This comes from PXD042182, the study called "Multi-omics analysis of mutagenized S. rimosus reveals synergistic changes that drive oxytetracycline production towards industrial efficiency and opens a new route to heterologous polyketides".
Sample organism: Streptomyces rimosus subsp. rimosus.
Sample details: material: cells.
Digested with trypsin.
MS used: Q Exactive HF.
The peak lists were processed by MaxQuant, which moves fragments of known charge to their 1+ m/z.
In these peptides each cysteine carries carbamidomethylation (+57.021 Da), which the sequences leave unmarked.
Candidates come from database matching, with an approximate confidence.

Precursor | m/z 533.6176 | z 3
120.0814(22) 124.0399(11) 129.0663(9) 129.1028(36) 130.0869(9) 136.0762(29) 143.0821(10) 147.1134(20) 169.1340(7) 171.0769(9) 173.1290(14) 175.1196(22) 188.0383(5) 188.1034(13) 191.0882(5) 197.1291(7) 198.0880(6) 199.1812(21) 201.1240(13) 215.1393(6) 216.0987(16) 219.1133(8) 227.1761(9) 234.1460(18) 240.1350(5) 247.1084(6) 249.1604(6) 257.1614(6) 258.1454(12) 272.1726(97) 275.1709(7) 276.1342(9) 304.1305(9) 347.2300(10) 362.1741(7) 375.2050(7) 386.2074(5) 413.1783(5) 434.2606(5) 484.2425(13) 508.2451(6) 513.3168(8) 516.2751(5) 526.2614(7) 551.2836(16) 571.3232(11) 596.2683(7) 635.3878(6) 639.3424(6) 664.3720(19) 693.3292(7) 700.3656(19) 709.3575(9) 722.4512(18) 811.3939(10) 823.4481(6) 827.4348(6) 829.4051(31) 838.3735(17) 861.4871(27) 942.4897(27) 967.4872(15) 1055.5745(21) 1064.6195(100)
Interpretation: NTQSILLEESHLSK
Reliability: almost certain
Modifications: none
Theoretical neutral mass: 1597.8312 Da
Error: -0.1 ppm
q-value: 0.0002
Taxon: Streptomyces rimosus
Ions assigned: y1-H2O+ 129.1028 | y1-NH3+ 130.0869 | y1+ 147.1134 | a2+ 188.1034 | b2-H2O+ 198.0880 | b2+ 216.0987 | y2+ 234.1460 | y3+ 347.2300 | b4-H2O+ 413.1783 | b5-H2O+ 526.2614 | y5+ 571.3232 | b6-H2O+ 639.3424 | y6+ 700.3656 | y7-H2O+ 811.3939 | y7+ 829.4051 | y8+ 942.4897 | y9+ 1055.5745